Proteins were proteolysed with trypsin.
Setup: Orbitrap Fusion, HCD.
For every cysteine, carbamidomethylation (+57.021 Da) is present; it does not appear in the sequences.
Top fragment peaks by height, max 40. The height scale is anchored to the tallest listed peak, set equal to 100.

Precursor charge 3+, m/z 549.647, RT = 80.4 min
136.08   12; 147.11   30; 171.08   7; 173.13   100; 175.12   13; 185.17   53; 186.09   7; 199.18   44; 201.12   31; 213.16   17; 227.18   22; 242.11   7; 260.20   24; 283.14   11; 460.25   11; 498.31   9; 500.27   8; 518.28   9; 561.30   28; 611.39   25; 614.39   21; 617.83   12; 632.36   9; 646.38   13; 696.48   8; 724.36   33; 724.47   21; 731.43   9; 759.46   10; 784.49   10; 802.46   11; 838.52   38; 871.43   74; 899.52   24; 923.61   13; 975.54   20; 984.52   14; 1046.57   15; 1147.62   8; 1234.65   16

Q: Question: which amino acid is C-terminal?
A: It is lysine (K).

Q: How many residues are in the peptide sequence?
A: 15 residues.

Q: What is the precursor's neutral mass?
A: Take the m/z, subtract 1.00728, multiply what remains by 3, and you get 1645.919 Da.

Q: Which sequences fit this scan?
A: VLSLSTASEIKEEIK, probability 99%

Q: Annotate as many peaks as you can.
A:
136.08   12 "unknown"; 147.11   30 "y1"; 171.08   7 "unknown"; 173.13   100 "unknown"; 175.12   13 "unknown"; 185.17   53 "a2"; 186.09   7 "unknown"; 199.18   44 "unknown"; 201.12   31 "unknown"; 213.16   17 "b2"; 227.18   22 "unknown"; 242.11   7 "unknown"; 260.20   24 "y2"; 283.14   11 "unknown"; 460.25   11 "unknown"; 498.31   9 "unknown"; 500.27   8 "y4-H2O"; 518.28   9 "y4"; 561.30   28 "unknown"; 611.39   25 "unknown"; 614.39   21 "unknown"; 617.83   12 "y11++"; 632.36   9 "unknown"; 646.38   13 "y5"; 696.48   8 "unknown"; 724.36   33 "unknown"; 724.47   21 "unknown"; 731.43   9 "unknown"; 759.46   10 "y6"; 784.49   10 "unknown"; 802.46   11 "unknown"; 838.52   38 "unknown"; 871.43   74 "unknown"; 899.52   24 "unknown"; 923.61   13 "unknown"; 975.54   20 "y8"; 984.52   14 "unknown"; 1046.57   15 "y9"; 1147.62   8 "y10"; 1234.65   16 "y11"
Looks chimeric with: ILFYTGVER, 2+, precursor 549.30. Ions: y1 175.12, b2 227.18, y4 460.25, y5 561.30, y6 724.36, y7 871.43, y8 984.52